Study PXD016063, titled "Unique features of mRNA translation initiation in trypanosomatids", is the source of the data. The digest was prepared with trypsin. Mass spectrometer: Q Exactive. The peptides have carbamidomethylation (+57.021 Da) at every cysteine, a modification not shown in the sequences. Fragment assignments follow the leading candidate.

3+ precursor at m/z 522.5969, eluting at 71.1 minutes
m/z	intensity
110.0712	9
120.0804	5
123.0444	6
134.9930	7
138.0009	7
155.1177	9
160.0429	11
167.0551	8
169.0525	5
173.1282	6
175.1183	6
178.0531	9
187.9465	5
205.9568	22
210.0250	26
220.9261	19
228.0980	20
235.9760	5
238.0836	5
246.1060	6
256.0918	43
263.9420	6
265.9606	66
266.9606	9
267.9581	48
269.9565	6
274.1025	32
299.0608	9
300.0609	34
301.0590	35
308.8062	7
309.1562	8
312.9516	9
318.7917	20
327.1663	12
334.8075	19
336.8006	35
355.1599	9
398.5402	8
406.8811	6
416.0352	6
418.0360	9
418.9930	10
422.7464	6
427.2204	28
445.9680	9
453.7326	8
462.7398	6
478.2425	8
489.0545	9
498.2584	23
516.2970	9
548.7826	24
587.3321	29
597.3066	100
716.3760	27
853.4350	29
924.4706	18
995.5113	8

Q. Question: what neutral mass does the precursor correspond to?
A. 1564.769 Da, found by subtracting 1.00728 from the m/z and multiplying the difference by 3.

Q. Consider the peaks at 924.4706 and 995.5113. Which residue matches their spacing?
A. The peaks are 71.0407 apart, matching alanine (A) with residue mass 71.0371.

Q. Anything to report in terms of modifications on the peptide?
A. No, nothing to report.

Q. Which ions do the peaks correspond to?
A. {"175.1183": "y1 +R", "516.2970": "y4 +PLM", "587.3321": "y5 +A", "716.3760": "y6 +E", "853.4350": "y7 +H", "427.2204": "y7^2", "924.4706": "y8 +A", "462.7398": "y8^2", "995.5113": "y9 +A", "498.2584": "y9^2", "548.7826": "y10^2 +T", "597.3066": "y11^2 +P", "274.1025": "b3 +DGT", "453.7326": "y8-18^2", "256.0918": "b3-18", "355.1599": "b4-18", "246.1060": "a3", "478.2425": "internal PTAAH", "110.0712": "imm. H"}

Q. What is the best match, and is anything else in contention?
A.
1. DGTVPTAAHEAPLMR, very high, 99%

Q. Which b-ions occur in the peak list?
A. b3.

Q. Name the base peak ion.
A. The identity of the m/z 597.3066 peak is y11^2: the last 11 residues (PTAAHEAPLMR), charge 2+.

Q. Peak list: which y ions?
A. y1, y4, y5, y6, y7, y8, y9, y10 and y11.

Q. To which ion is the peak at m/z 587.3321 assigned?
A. The signal at m/z 587.3321 is annotated y5: the last 5 residues (APLMR), charge 1+.